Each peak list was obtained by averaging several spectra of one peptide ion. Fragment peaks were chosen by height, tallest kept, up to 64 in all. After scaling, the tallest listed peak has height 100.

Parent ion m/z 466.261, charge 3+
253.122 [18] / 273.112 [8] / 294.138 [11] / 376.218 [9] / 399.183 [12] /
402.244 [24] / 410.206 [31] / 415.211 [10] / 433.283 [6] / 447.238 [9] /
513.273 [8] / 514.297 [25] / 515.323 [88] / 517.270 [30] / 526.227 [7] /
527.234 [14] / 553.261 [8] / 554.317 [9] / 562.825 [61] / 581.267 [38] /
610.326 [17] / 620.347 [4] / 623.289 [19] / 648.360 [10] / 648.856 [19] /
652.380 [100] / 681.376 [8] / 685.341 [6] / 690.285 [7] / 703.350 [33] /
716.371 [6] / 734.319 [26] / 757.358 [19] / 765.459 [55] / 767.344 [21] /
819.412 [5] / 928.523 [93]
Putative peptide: TGNPVYLHIVQR
Conf.: 99%
Modifications: none
Calculated monoisotopic mass: 1395.7623 Da
Backbone bonds with an ion: 8 of 11
Order not shown by the fragments: G2-N3, V10-R12
Peak labels: 273.11 [b3], 376.22 [VYL internal], 402.24 [y3], 513.27 [VYLH internal], 514.30 [y8++], 515.32 [y4], 554.32 [y9-NH3++], 562.83 [y9++], 610.33 [PVYLH internal], 648.36 [y11++], 652.38 [y5], 765.46 [y6], 928.52 [y7]

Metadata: The sample under study is from Zea mays. The technique used to fragment the peptides was CID.